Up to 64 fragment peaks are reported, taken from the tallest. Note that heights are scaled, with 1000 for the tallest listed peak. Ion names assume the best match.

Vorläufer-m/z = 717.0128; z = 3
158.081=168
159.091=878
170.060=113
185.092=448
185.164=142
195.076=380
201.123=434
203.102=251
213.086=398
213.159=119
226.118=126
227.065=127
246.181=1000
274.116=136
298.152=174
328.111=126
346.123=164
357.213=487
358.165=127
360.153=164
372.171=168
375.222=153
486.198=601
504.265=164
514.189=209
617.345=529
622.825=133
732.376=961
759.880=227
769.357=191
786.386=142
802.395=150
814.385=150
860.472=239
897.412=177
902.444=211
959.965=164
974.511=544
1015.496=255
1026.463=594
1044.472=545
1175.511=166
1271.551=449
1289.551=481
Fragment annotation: y2 246.181, y3 375.222, y4 504.265, y5 617.345, y6 732.376, y7 860.472, y8 974.511, y12^2+ 759.880, y15^2+ 959.965, b3 346.123, b8 1044.472, b9 1175.511, b10 1289.551, y3-H2O 357.213, b2-H2O 213.086, b3-H2O 328.111, b4-H2O 514.189, b6-H2O 769.357, b7-H2O 897.412, b8-H2O 1026.463, b10-H2O 1271.551, a2 203.102, W immonium 159.091
Plausible peptides:
- ETDWVRQEMNKDLEEVK (0.99)
Elemental formula: C91H145N25O33S
Monoisotopic mass: 2148.0157 Da
Bonds covered: 11 of 16
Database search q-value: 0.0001

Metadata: The protease here was trypsin. Acquisition was done on Q Exactive Plus.